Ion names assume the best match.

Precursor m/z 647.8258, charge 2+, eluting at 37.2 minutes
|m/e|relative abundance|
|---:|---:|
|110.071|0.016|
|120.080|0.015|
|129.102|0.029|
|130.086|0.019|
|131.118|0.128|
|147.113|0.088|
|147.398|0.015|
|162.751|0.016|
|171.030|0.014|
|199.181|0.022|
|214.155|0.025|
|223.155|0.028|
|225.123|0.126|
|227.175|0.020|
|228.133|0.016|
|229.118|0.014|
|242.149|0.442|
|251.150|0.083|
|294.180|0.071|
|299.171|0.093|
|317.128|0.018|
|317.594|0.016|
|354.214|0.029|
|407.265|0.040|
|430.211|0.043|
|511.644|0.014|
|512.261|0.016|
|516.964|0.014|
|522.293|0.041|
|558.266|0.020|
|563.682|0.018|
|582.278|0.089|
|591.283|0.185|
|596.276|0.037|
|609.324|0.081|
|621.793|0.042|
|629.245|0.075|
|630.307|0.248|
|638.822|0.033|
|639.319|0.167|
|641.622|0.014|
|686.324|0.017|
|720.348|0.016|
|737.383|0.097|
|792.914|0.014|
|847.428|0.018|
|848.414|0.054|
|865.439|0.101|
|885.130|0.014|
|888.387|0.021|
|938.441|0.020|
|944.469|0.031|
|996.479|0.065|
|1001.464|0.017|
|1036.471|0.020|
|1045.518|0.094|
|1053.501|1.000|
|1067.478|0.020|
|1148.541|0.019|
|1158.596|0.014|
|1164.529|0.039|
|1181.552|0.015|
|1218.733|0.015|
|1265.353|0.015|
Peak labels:
ion	m/z
imm F	120.080
y1-H2O	129.102
y1-NH3	130.086
y1	147.113
a2	214.155
b2-NH3	225.123
DL internal	229.118
b2	242.149
y2	294.180
b3	299.171
QGM internal	317.128
y3	407.265
b4	430.211
y4	522.293
b5	558.266
y10-H2O^2+	582.278
y10^2+	591.283
y5	609.324
parent-H2O^2+	638.822
b6	686.324
y6-NH3	720.348
y6	737.383
y7-H2O	847.428
y7-NH3	848.414
y7	865.439
b8	888.387
y8	996.479
b9	1001.464
y9-NH3	1036.471
y9	1053.501
b10	1148.541
y10-NH3	1164.529
y10	1181.552
Proposed sequence: LQGMQQSDLFK 99%
Formula: C56H91N15O18S
Theoretical neutral mass: 1293.6387 Da
Precursor error: -1.3 ppm
Backbone bonds with an ion: 10 of 10
Precursor neutral mass: 1293.637 Da
Stretches of unproven order: none

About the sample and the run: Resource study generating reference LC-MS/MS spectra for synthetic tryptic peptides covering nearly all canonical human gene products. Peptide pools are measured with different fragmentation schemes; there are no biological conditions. The sample: run type: standard. Ion dissociation was performed by HCD. These are synthetic peptides, not a digest.